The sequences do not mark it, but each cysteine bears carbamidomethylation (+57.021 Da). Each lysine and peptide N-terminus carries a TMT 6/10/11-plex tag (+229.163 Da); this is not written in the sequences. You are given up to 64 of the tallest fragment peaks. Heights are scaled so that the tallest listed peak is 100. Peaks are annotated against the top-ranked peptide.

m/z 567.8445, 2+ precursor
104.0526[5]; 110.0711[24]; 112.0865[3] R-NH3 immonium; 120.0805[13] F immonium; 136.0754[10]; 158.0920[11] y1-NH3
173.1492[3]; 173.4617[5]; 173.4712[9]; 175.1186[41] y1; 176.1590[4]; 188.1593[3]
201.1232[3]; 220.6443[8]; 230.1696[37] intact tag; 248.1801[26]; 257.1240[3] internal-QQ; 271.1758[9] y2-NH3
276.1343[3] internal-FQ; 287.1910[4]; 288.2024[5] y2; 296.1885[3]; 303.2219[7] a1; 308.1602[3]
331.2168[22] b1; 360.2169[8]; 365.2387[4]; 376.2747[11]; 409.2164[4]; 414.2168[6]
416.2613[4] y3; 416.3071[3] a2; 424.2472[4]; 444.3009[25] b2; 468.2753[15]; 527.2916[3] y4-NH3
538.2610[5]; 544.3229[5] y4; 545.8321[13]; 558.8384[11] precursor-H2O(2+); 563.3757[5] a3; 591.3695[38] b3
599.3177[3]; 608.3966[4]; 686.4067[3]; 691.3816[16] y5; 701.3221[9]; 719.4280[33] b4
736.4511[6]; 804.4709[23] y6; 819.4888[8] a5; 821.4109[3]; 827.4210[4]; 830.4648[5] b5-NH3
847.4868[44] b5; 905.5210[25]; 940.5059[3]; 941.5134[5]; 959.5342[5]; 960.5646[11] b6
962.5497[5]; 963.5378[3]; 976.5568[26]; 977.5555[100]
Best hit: TIFQQIR
Est. probability: 0.99
Mods: only the fixed ones | Molecular formula: C49[13C]4H88N13[15N]O13 | Monoisotopic mass: 1133.6760 Da | Precursor error: -1.4 ppm | Explained intensity: 50% | Cleavages seen: 6 of 6 | Protein: COP9 signalosome complex subunit 1 (CTHT_0024380, G0S5D1) | Residues: 327-333 | Taxon: Chaetomium thermophilum | Measured neutral mass: 1133.674 Da | Order taken from the database: none

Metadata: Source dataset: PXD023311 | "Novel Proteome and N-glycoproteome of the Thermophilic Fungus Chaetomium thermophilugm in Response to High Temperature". Taxon: Thermochaetoides thermophila. Recorded for this sample: strain: CGMCC 3.17990; material: mycelium; medium: CCM medium; time: 3 days growth; temperature: 30, 50 and 55 °C mixed in one TMT set; fraction: 16. Enzymatic digestion was performed using trypsin. Tandem mass spectra were obtained on Q Exactive Plus by means of HCD fragmentation.